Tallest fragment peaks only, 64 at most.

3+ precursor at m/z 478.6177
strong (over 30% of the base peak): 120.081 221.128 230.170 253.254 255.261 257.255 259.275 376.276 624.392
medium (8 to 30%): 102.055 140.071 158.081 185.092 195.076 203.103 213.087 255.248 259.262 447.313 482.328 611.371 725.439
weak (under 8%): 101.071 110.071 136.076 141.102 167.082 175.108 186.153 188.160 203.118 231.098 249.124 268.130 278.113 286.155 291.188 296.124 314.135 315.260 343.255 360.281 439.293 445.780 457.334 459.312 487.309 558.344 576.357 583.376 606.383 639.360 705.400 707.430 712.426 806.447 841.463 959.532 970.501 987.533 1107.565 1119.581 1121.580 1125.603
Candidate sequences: {"(tmt)-LRETEEAK(tmt)": "99%"}
Modified residues: a TMT 6/10/11-plex tag on the N-terminus and a TMT 6/10/11-plex tag on K8 | Mass error: +1.5 ppm | Order not fixed by the main ion series: R2-E3
Peak annotations: 102.055 is immonium E, 230.170 is whole tag, 315.260 is a1, 343.255 is b1, 376.276 is y1, 447.313 is y2, 482.328 is b2-NH3, 558.344 is y3-H2O, 576.357 is y3, 611.371 is b3-NH3, 705.400 is y4, 712.426 is b4-NH3, 806.447 is y5, 841.463 is b5-NH3, 959.532 is a6, 970.501 is b6-NH3, 987.533 is b6

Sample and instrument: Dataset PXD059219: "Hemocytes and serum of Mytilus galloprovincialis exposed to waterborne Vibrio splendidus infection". The sample was obtained from Mytilus galloprovincialis. Sample details: run type: fraction series; material: hemocytes; tmt mix: 5 control and 5 Vibrio splendidus infected pools; fraction: high pH fraction 3. The peptides result from digestion with trypsin. What were the spectra measured on? LTQ Orbitrap Elite.